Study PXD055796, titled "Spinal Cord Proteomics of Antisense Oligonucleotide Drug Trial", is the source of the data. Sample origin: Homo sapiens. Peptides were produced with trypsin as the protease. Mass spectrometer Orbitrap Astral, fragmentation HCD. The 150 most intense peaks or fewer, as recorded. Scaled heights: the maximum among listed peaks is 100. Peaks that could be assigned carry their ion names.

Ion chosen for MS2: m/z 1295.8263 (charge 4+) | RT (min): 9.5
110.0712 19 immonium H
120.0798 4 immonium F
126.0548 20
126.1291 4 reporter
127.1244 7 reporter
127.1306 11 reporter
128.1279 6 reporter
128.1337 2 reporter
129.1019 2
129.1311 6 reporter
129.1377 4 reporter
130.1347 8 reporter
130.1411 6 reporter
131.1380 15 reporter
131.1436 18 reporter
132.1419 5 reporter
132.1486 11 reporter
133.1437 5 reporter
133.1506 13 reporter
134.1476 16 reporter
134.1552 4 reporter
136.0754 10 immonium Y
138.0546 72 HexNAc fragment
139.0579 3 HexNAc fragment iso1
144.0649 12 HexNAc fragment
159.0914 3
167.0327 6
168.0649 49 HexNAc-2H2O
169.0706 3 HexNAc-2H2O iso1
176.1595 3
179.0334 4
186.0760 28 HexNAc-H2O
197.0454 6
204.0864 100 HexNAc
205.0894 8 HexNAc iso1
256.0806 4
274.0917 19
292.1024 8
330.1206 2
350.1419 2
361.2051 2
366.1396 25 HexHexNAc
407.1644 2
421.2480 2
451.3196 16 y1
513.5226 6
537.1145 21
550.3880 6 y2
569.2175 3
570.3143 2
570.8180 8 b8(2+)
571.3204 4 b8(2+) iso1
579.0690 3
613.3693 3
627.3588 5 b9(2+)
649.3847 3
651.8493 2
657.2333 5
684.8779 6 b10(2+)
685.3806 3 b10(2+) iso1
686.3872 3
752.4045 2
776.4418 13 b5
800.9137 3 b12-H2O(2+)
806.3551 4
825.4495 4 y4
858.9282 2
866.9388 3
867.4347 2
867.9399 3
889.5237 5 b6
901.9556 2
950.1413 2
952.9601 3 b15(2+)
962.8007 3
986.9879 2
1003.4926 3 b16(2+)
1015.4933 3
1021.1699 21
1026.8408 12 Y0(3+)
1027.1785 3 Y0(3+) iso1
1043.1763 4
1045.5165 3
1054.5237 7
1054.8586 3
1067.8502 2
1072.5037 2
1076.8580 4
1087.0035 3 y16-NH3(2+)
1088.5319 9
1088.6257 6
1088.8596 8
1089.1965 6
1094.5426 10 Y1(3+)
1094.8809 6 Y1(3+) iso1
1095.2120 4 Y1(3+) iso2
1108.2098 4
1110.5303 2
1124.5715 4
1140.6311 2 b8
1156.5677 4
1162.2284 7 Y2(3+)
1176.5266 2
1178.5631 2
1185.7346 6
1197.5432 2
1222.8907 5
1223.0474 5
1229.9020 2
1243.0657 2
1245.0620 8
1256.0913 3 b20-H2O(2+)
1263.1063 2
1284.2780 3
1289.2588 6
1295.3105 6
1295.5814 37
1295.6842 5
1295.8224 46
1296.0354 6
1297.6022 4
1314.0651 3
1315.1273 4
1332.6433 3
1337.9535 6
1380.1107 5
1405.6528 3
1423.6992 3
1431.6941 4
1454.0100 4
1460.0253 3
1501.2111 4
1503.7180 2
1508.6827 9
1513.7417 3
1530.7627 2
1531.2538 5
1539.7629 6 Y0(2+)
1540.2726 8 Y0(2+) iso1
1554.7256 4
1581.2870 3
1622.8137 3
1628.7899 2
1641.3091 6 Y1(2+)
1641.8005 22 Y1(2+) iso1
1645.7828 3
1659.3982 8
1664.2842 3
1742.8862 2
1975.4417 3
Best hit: (tmtpro)-DGSIVIHNLDYSDNGTFTC(cam)DVK(tmtpro) plus an N-glycan near 2102 Da; its composition is open (good)
Observed mass: 5179.276 Da